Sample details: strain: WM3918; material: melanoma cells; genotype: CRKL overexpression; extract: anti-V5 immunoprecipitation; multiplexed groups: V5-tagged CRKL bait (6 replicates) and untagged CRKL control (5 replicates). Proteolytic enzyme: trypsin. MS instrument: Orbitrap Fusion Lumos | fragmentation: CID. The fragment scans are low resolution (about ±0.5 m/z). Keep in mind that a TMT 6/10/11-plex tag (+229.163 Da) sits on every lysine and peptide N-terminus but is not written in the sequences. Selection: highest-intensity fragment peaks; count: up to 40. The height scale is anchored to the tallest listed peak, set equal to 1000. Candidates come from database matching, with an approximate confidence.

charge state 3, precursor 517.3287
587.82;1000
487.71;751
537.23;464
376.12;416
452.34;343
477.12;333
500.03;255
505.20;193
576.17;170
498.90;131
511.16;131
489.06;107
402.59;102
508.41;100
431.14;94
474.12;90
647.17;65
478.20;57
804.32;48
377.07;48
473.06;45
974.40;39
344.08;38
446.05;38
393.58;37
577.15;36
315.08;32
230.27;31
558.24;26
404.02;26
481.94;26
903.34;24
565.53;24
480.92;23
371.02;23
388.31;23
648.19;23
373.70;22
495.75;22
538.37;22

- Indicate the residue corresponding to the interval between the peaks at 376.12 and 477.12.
  gap=101.00; residue=threonine (T); residue mass=101.05

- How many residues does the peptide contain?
  11 amino acid residues.

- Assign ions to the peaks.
  344.08 -> b5-H2O^2; 373.70 -> y5^2; 376.12 -> y1; 393.58 -> b6-H2O^2; 402.59 -> b6^2; 452.34 -> b7^2; 477.12 -> y2; 478.20 -> y2 M+1; 487.71 -> b8^2; 511.16 -> p-H2O^3; 537.23 -> b9^2; 558.24 -> y3-H2O; 576.17 -> y3; 577.15 -> y3 M+1; 587.82 -> b10^2; 647.17 -> y4; 648.19 -> y4 M+1; 804.32 -> b6; 903.34 -> b7; 974.40 -> b8

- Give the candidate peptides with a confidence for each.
    FALGSVVAVTK [99%]

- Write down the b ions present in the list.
  b6, b7, b8, b9 and b10.